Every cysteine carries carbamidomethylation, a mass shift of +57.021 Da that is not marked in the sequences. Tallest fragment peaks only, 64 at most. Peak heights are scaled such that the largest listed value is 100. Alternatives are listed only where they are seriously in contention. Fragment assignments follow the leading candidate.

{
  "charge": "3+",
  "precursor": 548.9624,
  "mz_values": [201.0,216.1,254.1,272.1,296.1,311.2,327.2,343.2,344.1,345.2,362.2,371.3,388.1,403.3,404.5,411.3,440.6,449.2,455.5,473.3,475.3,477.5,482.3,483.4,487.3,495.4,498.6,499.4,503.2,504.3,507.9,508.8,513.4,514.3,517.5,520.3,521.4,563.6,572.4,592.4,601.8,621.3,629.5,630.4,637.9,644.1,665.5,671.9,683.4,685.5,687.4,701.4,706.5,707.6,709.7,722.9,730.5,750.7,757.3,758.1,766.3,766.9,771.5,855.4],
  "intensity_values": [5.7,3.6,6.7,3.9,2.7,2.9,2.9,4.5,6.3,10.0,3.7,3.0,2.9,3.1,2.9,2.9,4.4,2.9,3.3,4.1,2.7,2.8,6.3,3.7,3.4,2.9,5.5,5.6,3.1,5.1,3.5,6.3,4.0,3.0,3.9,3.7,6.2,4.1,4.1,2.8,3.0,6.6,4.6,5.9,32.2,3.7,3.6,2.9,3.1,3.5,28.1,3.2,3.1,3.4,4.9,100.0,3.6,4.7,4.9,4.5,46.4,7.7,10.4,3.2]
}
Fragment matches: b(2) = 201.0, b(3) = 272.1, b(4) = 371.3, y(4) = 487.3, b(6) = 630.4, y(12)²⁺ = 637.9, y(6) = 687.4, y(14)²⁺ = 722.9, y(15)²⁺ = 766.3
Best candidate: ISAVMQEGAASLSRPK
Match confidence: 99%
Other candidates: n/a
Mods: none
Calculated mass: 1643.8665 Da
Bonds covered: 7 of 15
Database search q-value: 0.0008
Source protein: Rho GTPase-activating protein 32 (Arhgap32, Q811P8)
Position in protein: 571-586
Organism: Mus musculus
Neutral mass: 1643.865 Da
Residues the ladder does not order: M5-Q6, E7-A10, S11-L12, S13-K16

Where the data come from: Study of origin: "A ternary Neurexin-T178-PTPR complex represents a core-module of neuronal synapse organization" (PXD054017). The study covers Mus musculus and Rattus norvegicus. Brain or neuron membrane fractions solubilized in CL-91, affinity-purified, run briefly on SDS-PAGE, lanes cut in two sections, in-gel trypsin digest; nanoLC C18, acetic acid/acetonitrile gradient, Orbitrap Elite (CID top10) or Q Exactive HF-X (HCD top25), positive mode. The sample: material: brain membrane fraction; treatment: affinity purification with anti-NRX1A; method: Orbitrap Elite, CID top10. Digest: trypsin. The fragment scans are low resolution (about ±0.5 m/z).